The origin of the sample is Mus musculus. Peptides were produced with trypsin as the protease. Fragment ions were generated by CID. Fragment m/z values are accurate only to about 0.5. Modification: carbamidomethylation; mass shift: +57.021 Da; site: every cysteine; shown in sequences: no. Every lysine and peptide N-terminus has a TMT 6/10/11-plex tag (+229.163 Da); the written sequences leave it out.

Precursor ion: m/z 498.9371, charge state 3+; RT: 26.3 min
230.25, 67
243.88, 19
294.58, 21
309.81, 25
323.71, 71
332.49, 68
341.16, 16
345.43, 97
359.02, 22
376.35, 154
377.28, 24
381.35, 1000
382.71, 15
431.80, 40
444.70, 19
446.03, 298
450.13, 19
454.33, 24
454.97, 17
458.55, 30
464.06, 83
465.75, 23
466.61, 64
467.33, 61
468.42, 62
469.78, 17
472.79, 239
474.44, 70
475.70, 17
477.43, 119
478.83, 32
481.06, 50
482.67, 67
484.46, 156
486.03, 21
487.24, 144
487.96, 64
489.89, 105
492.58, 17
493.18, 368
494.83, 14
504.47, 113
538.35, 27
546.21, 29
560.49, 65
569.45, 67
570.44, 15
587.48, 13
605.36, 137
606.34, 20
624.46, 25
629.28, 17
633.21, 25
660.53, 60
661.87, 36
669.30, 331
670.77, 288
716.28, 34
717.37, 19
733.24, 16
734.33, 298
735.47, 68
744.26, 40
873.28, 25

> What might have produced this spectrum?
RMEDETQK [confident]

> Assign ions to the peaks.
{"y1": 376.35, "y2": 504.47, "y3": 605.36, "y4": 734.33, "y6^2+": 489.89, "b4^2+": 381.35, "b5^2+": 446.03, "b7^2+": 560.49, "y2-NH3 or b6-H2O^2+": 487.24, "precursor-H2O^3+": 493.18, "y1 isotope": 377.28, "y3 isotope": 606.34, "y4 isotope": 735.47}

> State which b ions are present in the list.
b4, b5 and b7.

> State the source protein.
Phosphatidylinositol transfer protein beta isoform (Pitpnb, P53811), residues 245 to 252.

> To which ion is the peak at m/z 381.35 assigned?
m/z 381.35 represents b4^2+, namely the first 4 residues (RMED), charge 2+.

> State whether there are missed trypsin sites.
Missed after R1; count 1.